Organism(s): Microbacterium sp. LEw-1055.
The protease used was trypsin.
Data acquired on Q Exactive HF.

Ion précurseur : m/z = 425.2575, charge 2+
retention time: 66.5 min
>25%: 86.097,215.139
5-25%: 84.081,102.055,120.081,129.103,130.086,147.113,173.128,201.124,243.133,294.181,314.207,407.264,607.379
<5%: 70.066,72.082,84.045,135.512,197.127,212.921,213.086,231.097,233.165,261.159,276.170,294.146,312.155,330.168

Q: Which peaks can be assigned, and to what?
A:
y1 +K 147.113
y2 +F 294.181
y3 +L 407.264
y5 +TV 607.379
b2 +LE 243.133
y1-H2O 129.103
y1-NH3 130.086
y2-H2O 276.170
a2 215.139
internal-TV-CO 173.128
internal-TV 201.124
internal-ET-H2O 213.086
internal-ET 231.097
internal-LF-CO 233.165
internal-LF 261.159
internal-ETV-H2O 312.155
internal-TVL 314.207
internal-ETV 330.168
imm V 72.082
imm E-H2O 84.045
imm K-NH3 84.081
imm L/I 86.097
imm E 102.055
imm F 120.081

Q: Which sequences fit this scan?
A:
1. LETVLFK, confident, 98%

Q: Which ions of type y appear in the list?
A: y1, y2, y3 and y5.

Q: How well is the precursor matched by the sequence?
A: Theoretical m/z = 425.2577, thus error = -0.4 ppm.

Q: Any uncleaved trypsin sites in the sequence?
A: The peptide contains none.

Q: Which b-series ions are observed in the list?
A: b2.